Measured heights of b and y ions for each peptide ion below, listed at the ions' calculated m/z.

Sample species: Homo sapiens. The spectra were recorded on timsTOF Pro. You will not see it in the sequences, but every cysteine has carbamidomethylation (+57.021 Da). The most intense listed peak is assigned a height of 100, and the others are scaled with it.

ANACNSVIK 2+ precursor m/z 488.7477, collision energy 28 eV
257.124 <100> <b3>
446.297 <73> <y4>
560.340 <57> <y5>
618.230 <55> <b6>
720.371 <66> <y6>
791.408 <76> <y7>
905.451 <58> <y8>

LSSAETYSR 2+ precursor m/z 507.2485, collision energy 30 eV
262.151 <48> <y2>
526.262 <89> <y4>
655.305 <100> <y5>
726.342 <40> <y6>
813.374 <29> <y7>
900.406 <39> <y8>

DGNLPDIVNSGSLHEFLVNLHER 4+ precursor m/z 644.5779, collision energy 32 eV
287.099 <71> <b3>
612.262 <49> <b6>
668.347 <33> <y5>
767.416 <100> <y6>
775.907 <88> <y13^2>
876.445 <78> <y15^2>
925.979 <32> <y16^2>
1027.568 <57> <y8>
1293.670 <48> <y10>

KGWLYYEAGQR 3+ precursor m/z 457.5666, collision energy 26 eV
360.199 <41> <y3>
372.203 <27> <b3>
431.236 <87> <y4>
485.287 <22> <b4>
560.279 <100> <y5>
648.350 <83> <b5>
723.342 <67> <y6>
811.414 <24> <b6>
886.405 <9> <y7>
940.456 <24> <b7>
999.489 <21> <y8>